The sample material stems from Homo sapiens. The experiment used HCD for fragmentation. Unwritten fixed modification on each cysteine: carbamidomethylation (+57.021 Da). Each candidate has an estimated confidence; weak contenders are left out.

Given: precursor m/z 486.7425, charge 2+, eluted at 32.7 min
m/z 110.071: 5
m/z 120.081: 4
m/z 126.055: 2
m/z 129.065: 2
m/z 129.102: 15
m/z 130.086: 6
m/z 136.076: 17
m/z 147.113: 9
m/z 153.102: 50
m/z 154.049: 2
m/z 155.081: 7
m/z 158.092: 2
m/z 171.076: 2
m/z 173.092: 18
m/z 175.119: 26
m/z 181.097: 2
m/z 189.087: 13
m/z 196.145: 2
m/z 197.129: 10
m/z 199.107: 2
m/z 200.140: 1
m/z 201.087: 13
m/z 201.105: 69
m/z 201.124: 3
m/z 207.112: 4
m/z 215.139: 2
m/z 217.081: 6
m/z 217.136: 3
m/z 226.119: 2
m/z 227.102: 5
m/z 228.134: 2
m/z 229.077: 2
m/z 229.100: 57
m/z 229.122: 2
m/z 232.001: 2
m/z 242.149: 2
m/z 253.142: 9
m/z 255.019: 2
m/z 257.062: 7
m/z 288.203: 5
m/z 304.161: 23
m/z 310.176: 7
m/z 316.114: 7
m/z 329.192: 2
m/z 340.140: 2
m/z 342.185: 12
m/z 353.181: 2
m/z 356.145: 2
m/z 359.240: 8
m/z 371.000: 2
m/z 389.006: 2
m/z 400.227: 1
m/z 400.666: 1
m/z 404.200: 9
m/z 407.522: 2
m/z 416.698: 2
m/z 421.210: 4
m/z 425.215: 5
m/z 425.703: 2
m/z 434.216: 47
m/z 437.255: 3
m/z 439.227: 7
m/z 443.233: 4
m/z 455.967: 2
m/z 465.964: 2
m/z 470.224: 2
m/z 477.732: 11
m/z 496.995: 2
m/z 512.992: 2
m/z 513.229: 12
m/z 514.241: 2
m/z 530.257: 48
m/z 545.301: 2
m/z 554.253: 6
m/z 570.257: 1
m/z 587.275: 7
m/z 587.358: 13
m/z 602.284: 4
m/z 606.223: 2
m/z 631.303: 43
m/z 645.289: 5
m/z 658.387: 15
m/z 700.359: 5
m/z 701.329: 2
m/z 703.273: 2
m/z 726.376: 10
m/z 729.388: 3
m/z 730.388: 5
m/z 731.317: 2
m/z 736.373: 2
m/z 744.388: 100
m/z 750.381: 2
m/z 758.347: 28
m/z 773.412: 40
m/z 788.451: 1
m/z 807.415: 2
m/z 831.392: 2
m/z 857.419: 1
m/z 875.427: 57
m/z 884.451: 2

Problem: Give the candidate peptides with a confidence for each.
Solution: PMLTPEER (confidence 99%)

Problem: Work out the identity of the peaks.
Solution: 158.092 -> y1-NH3, 175.119 -> y1, 181.097 -> int. TP-H2O, 197.129 -> int. LT-H2O, 199.107 -> int. TP, 201.105 -> a2, 215.139 -> int. LT, 227.102 -> int. PE, 229.100 -> b2, 304.161 -> y2, 342.185 -> b3, 356.145 -> int. PEE, 443.233 -> b4, 513.229 -> y4-NH3, 530.257 -> y4, 631.303 -> y5, 726.376 -> y6-H2O, 744.388 -> y6, 857.419 -> y7-H2O, 875.427 -> y7

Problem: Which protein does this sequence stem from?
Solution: Amyloid beta precursor like protein 2 (APLP2, Q06481), residues 733 to 740.